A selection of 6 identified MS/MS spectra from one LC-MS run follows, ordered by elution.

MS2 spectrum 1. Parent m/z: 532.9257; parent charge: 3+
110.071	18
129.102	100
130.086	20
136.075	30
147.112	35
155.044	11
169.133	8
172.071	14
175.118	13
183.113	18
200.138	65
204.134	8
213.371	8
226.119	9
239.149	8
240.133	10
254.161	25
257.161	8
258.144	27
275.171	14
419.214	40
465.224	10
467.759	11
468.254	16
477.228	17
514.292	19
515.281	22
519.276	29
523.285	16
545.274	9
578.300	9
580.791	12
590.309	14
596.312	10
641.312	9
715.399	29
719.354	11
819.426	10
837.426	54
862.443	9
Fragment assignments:
- y1-H2O, 129.10
- y1-NH3, 130.09
- Y immonium, 136.08
- y1, 147.11
- b2-NH3, 155.04
- b2, 172.07
- y2-H2O, 258.14
- y4, 519.28
- y10++, 545.27
- y11++, 580.79
- y6, 715.40
Putative peptide: GNYTASATDPVDKEK via the M+1 peak
Match confidence: probable
Molecular formula: C67H106N18O27
Order not shown by the fragments: G1-N2, Y3-T4, S6-D9, P10-V11, D12-E14

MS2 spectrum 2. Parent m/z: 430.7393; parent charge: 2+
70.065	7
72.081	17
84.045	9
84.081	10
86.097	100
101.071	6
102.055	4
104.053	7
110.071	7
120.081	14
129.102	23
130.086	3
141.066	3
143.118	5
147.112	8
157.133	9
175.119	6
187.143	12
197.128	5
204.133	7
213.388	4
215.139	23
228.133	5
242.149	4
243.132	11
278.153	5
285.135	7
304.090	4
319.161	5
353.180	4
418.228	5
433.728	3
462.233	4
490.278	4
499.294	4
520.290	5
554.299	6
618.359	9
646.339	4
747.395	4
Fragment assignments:
- V immonium, 72.08
- K-NH3 immonium, 84.08
- L/I immonium, 86.10
- y1-H2O, 129.10
- y1-NH3, 130.09
- y1, 147.11
- a2, 187.14
- b2-H2O, 197.13
- y2, 204.13
- b2, 215.14
- y3, 319.16
- y4, 418.23
- y6, 646.34
Putative peptide: LTLDVN[+0.9840]GK
Match confidence: secure
Molecular formula: C37H65N9O14
Order not shown by the fragments: L1-T2, L3-D4

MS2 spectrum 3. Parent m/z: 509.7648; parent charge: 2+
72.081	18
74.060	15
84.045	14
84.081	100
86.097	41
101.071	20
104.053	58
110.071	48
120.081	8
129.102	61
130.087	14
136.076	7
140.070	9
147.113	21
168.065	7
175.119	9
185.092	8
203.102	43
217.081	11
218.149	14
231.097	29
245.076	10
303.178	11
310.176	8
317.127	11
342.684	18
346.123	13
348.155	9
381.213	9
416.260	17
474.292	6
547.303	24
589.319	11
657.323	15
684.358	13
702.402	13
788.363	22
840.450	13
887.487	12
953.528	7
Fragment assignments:
- Q-NH3 immonium, 84.05
- K-NH3 immonium, 84.08
- L/I immonium, 86.10
- Q immonium, 101.07
- M immonium, 104.05
- y1-H2O, 129.10
- y1-NH3, 130.09
- y1, 147.11
- y2, 218.15
- b3, 317.13
- y4, 474.29
- y5, 589.32
- y6, 702.40
- y8, 887.49
Putative peptide: MGQIDE[+14.0157]LAK
Match confidence: probable
Molecular formula: C43H75N11O15S
Order not shown by the fragments: G2-Q3, E6-L7

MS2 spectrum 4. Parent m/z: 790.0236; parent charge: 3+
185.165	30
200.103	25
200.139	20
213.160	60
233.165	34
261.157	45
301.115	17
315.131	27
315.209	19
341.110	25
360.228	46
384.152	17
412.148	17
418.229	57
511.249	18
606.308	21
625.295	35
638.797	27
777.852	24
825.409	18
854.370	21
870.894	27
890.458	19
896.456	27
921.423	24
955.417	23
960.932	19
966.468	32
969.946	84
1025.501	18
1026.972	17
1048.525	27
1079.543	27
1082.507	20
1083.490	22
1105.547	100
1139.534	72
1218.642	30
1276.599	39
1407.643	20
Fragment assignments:
- b3, 200.10
- y2, 261.16
- int. ADN, 301.12
- b4, 315.13
- b5-NH3, 412.15
- y4, 511.25
- y5, 625.30
- y12++, 638.80
- y14++, 777.85
- y7, 825.41
- y15++, 870.89
- y8, 896.46
- y16++, 921.42
- y17-H2O++, 960.93
- y17++, 969.95
- y9, 1025.50
- y18++, 1026.97
- y10, 1082.51
- y11, 1139.53
- y12, 1276.60
- y13, 1407.64
Putative peptide: GAADNPTWFMHGGEATVNSYNK via the M+1 peak
Match confidence: secure
Molecular formula: C103H147N29O34S
Order not shown by the fragments: G1-A3, T16-V17, S19-Y20, N21-K22

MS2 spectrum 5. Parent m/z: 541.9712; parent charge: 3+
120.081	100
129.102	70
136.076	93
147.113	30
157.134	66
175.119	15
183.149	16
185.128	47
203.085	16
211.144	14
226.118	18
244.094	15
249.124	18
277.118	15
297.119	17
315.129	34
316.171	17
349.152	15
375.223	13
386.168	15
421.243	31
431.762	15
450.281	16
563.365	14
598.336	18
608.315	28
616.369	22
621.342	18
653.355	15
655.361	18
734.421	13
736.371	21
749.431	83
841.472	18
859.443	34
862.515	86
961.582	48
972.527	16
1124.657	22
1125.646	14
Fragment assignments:
- F immonium, 120.08
- y1-H2O, 129.10
- Y immonium, 136.08
- y1, 147.11
- a2, 157.13
- b2, 185.13
- int. EN, 244.09
- int. AEN-H2O, 297.12
- int. AEN, 315.13
- int. NAY, 349.15
- y6++, 375.22
- int. AENA, 386.17
- y7++, 431.76
- y3, 450.28
- y4, 563.37
- y11++, 655.36
- y6, 749.43
- y7, 862.52
- y8, 961.58
- y9, 1124.66
Putative peptide: LAENAYVLGEIFRK via the M+1 peak
Match confidence: secure
Molecular formula: C75H119N19O21
Order not shown by the fragments: L1-A2, N4-A5, G9-E10, F12-R13

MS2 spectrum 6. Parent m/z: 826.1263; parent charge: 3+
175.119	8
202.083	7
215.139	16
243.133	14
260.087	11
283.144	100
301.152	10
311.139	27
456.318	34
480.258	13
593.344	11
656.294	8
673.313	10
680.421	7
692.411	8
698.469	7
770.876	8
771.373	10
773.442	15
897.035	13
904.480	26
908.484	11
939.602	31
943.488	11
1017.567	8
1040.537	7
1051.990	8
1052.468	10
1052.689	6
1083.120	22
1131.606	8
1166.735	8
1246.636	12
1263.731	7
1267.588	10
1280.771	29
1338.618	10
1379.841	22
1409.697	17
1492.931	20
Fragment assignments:
- int. SN, 202.08
- int. SGD, 260.09
- a2, 283.14
- int. SNV, 301.15
- b2, 311.14
- y4, 456.32
- y6, 698.47
- y17++, 897.04
- y9, 939.60
- y10, 1052.69
- y21++, 1083.12
- y11, 1166.74
- y12-NH3, 1263.73
- y12, 1280.77
- y13, 1379.84
- y14, 1492.93
Putative peptide: YFSGDISNVLVNNLLGANKPLVK via the M+1 peak
Match confidence: probable
Molecular formula: C113H183N29O33
Order not shown by the fragments: Y1-F2, S3-I6, S7-V9, L15-A17, N18-K19, P20-K23

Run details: Sample: Maribacter sp. MAR_2009_72. Conditions of this sample: strain: MAR_2009_72 (DSM 29384); material: cells; medium: HaHa_100V with 0.3 g/L casamino acids; treatment: galactose; dose: 2 g/L; time: harvest at OD600 0.25. The protease used was trypsin. For these measurements the instrument was Q Exactive HF and fragmentation was done by HCD.